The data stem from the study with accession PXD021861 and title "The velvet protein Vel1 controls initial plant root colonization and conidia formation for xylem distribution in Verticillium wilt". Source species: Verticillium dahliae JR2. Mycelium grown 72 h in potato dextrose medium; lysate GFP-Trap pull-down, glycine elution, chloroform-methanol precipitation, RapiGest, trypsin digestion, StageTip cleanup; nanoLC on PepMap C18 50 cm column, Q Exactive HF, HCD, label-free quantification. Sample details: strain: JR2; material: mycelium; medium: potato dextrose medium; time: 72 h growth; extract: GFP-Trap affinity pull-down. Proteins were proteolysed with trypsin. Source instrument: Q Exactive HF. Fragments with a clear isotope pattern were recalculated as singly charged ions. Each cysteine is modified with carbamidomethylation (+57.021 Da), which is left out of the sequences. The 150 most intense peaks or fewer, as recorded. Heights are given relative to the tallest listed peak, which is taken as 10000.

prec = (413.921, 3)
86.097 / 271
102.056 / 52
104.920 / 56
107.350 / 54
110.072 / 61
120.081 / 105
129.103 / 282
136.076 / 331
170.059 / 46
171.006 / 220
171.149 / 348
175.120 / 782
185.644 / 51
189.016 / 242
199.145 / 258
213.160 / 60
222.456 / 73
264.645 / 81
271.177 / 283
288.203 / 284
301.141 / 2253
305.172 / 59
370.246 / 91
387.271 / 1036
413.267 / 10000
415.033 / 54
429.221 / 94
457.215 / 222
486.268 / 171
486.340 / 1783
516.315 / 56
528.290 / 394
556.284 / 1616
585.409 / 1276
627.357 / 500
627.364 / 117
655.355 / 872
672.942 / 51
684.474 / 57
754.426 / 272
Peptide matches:
1. VGRNEVVVVLR (confidence 99%)
Chemical formula: C54H98N18O15 | Bond coverage: 6 of 10 | From protein: Eukaryotic translation initiation factor 2 subunit alpha (BJF96_g7903, A0A2J8BVP1) | Location: 68-78 | Taxon: Verticillium dahliae | Neutral mass: 1238.741 Da | Order not shown by the fragments: V1-E5
Matched peaks: 486.340 y4 | 556.284 b5 | 585.409 y5 | 387.271 y3 | 655.355 b6 | 175.120 y1 | 627.357 a6 | 528.290 a5 | 171.149 VV-CO internal | 288.203 y2 | 271.177 y2-NH3 | 129.103 a2 | 754.426 b7 | 86.097 imm L/I | 199.145 VV internal | 457.215 GRNE internal | 370.246 y3-NH3 | 213.160 VL internal | 684.474 y6 | 102.056 imm E